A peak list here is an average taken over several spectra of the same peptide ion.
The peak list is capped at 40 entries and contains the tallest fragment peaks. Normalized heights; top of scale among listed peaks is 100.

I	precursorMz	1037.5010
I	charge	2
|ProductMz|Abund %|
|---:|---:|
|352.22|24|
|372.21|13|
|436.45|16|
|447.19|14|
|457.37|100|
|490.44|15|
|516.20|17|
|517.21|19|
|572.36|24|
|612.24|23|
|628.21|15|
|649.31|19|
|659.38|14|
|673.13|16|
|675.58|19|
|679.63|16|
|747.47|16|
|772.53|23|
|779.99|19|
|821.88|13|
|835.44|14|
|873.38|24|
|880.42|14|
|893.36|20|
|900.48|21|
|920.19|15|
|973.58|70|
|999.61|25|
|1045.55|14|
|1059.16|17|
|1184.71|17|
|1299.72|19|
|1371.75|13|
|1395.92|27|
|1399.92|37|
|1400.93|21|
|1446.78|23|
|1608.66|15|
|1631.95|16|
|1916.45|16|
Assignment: LTNNGQFDGQVQVTDPQGR
Match probability: 0.99
Molecular formula: C86H136N28O32; Calculated monoisotopic mass: 2072.9875 Da; Explained intensity: 35%; Backbone bonds with an ion: 9 of 18; Organism: Escherichia coli; Order not fixed by the main ion series: L1-N4, G5-Q6, G9-Q10, V13-T14, P16-R19
Fragment matches: y4 = 457.37 | y5 = 572.36 | y7 = 772.53 | y8 = 900.48 | y9 = 999.61 | y11 = 1184.71 | y12 = 1299.72 | y13 = 1446.78 | y15 = 1631.95 | b8-17 = 873.38 | a7 = 747.47

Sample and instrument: The sample was prepared from Escherichia coli. Fragmented by HCD. Low-resolution MS/MS; allow 0.5 m/z on fragment masses.